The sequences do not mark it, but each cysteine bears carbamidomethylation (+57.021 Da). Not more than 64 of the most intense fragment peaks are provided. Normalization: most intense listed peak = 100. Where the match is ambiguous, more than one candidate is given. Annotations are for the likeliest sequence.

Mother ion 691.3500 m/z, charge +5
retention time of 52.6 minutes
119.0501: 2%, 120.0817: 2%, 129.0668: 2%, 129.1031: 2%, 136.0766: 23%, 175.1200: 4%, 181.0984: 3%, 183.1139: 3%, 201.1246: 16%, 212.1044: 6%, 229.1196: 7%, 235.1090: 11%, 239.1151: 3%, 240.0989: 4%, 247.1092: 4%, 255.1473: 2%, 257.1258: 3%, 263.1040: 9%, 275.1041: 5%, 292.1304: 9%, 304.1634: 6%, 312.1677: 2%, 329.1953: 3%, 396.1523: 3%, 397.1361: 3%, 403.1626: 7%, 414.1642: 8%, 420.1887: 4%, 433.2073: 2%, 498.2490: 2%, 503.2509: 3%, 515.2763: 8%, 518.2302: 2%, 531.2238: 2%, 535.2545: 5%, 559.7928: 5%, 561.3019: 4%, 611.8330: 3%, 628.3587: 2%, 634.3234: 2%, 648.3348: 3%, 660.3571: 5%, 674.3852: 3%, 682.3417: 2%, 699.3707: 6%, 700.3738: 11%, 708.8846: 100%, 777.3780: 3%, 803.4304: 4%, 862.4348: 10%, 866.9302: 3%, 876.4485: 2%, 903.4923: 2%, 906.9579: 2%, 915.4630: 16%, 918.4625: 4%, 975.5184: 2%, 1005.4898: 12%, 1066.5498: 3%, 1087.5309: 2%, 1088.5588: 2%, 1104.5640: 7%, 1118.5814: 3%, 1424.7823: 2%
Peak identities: 120.0817 is imm. F, 136.0766 is imm. Y, 175.1200 is y1, 201.1246 is a2, 212.1044 is int(PN), 229.1196 is b2, 255.1473 is y2-NH3, 257.1258 is int(QQ), 292.1304 is int(YQ), 312.1677 is y3-NH3, 329.1953 is y3, 414.1642 is int(PNSD), 420.1887 is int(YQQ), 498.2490 is y4-NH3, 515.2763 is y4, 535.2545 is int(KENY), 611.8330 is y9++, 628.3587 is y5, 634.3234 is b10++, 660.3571 is y10++, 682.3417 is b6-NH3, 699.3707 is b6, 700.3738 is y11-NH3++, 708.8846 is y11++, 862.4348 is b7, 866.9302 is y14++, 903.4923 is y7, 906.9579 is y15-NH3++, 915.4630 is y15++, 918.4625 is y22+++, 975.5184 is b8, 1066.5498 is y8, 1087.5309 is b9-NH3, 1104.5640 is b9
Sequence: DLVKENYLEYQQVPNSDPPRYQFLWGPR selected as M+1
Posterior probability: 0.85
Molecular formula: C159H231N41O46
Explained intensity: 70%
Backbone bonds with an ion: 17 of 27
Source protein: Melanoma-associated antigen B10 (MAGEB10, Q96LZ2)
Location: 251-278
Species: Homo sapiens
Precursor neutral mass: 3451.714 Da (M+1 peak)
Order not shown by the fragments: D1-L2, V3-N6, Q11-V13, N15-D17, Q22-F23, G26-P27

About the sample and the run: Taxonomy: Homo sapiens. Protein cleavage by trypsin. The peptide ions were fragmented by HCD.